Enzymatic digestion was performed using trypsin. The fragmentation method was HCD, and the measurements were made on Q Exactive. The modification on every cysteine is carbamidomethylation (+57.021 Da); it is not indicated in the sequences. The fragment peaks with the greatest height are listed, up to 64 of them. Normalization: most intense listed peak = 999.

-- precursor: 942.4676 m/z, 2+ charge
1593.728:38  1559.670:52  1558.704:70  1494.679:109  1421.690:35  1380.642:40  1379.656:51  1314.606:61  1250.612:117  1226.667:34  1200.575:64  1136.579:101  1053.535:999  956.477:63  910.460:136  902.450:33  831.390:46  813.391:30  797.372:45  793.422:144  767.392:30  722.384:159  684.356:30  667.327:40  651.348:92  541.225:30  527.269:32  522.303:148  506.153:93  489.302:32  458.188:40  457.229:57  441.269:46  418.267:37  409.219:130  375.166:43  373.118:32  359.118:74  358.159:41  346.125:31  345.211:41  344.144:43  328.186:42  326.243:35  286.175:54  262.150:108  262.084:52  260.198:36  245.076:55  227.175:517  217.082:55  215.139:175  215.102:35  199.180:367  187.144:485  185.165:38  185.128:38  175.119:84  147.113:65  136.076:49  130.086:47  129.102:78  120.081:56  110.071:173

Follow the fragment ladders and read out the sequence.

The neutral mass is 1882.921 Da for the 2+ precursor at m/z 942.4676.

The y-ion series, read from the C-terminus, with a start of 19.018 (water plus a proton):
y1 175.119: +156.101 = R
y2 262.150: +87.031 = S
y3 409.219: +147.069 = F
y4 522.303: +113.084 = L/I
y5 651.348: +129.045 = E
y6 722.384: +71.036 = A
y7 793.422: +71.038 = A
y8 956.477: +163.055 = Y
y9 1053.535: +97.058 = P
y10 1200.575: +147.040 = M(+15.99)
y11 1314.606: +114.031 = N
Gap between the last y ion and the whole peptide (MH+): 569.32 = a gap, not read here

b ladder (N-terminus first), start = proton (1.007):
b2 227.175: +226.168 = a gap consistent with L/I + L/I
b3 326.243: +99.068 = V
b4 441.269: +115.026 = D
b6 684.356: +243.087 = tentatively D + Q, or E + N, or G + W, order unknown
b7 831.390: +147.034 = M(+15.99)

Across the two ladders, b 441.269 to the complement of y 1314.606: 129.06 = E

That gives {226.168}VDENM[Oxidation]PYAAELFSR; these steps do not settle the rest. I and L are not distinguished.

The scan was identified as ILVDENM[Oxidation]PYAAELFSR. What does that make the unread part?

Gap 226.168 -> IL (226.168)
Total: 1882.914 Da calculated, 1882.921 Da from the precursor.

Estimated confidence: firm, 99%
Assigned peaks:
* 175.119 = y1
* 262.150 = y2
* 409.219 = y3
* 522.303 = y4
* 651.348 = y5
* 722.384 = y6
* 793.422 = y7
* 956.477 = y8
* 1053.535 = y9
* 527.269 = y9++
* 1200.575 = y10
* 1314.606 = y11
* 1558.704 = y13
* 227.175 = b2
* 326.243 = b3
* 441.269 = b4
* 684.356 = b6
* 831.390 = b7
* 1136.579 = y10-CH4SO
* 1250.612 = y11-CH4SO
* 1379.656 = y12-CH4SO
* 1494.679 = y13-CH4SO
* 667.327 = b6-NH3
* 767.392 = b7-CH4SO
* 813.391 = b7-H2O
* 199.180 = a2
* 910.460 = p-CH4SO++
* 215.102 = internal-VD
* 217.082 = internal-DE-CO
* 245.076 = internal-DE
* 262.084 = internal-NM[Oxidation]
* 328.186 = internal-LVD
* 344.144 = internal-VDE
* 359.118 = internal-DEN
* 457.229 = internal-LVDE
* 458.188 = internal-VDEN
* 506.153 = internal-DENM[Oxidation]
* 120.081 = immonium F
* 136.076 = immonium Y